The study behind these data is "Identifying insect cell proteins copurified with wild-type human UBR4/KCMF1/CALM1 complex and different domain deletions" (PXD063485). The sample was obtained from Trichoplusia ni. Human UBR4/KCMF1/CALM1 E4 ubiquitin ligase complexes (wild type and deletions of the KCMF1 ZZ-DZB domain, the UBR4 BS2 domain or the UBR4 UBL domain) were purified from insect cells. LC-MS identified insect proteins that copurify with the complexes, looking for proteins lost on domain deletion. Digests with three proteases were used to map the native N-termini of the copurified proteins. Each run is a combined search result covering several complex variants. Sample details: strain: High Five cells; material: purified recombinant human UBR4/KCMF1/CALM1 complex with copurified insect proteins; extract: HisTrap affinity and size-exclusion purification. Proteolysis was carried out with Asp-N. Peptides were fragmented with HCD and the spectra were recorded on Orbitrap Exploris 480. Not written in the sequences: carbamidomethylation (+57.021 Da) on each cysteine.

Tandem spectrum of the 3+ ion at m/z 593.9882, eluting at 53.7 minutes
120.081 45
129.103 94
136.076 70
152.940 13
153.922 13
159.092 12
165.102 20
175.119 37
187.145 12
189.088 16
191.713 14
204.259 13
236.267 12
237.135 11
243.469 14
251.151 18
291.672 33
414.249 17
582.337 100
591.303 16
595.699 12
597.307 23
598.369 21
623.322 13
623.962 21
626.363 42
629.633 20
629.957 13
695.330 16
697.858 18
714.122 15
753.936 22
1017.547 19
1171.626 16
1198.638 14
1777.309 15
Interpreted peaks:
175.119 y1 +R
414.249 y4 +APA
582.337 y6 +PA
291.672 y6^2
626.363 b6
1017.547 b11-H2O
591.303 b12-NH3^2
598.369 a6
136.076 imm(Y)
ID: DVVRGVPPGGTYPAAPAR, 0.60
Precursor neutral mass: 1778.943 Da